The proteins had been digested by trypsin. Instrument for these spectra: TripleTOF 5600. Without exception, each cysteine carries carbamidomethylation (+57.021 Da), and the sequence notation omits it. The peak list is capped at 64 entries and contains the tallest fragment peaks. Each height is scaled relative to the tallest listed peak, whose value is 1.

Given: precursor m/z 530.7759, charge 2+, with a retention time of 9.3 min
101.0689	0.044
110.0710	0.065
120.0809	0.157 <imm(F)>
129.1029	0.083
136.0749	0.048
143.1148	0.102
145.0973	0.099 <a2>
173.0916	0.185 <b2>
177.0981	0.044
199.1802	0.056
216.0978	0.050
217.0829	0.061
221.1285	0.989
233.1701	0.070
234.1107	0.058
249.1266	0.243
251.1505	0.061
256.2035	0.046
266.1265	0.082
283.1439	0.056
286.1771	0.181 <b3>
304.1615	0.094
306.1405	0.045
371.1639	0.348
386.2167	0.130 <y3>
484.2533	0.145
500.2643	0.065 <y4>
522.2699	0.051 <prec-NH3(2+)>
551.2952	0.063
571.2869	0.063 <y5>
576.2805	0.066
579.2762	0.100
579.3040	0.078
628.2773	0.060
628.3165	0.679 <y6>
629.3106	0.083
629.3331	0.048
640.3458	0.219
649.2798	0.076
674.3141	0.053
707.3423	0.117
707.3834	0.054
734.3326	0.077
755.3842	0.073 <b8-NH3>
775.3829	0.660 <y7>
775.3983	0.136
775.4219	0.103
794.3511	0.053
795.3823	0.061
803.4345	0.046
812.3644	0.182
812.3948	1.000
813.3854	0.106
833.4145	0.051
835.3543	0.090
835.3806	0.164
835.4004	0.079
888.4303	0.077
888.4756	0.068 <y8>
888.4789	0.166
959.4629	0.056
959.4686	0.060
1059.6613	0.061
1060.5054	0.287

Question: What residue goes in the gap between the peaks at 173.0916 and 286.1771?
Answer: With a residue mass of 113.0841, leucine or isoleucine (L/I) matches the gap of 113.0855.

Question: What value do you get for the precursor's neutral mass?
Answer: It comes to 1059.537 Da, via (m/z − 1.00728) × 2.

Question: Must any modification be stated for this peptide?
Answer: No, none.

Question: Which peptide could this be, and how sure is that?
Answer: TALFGANPNR - very likely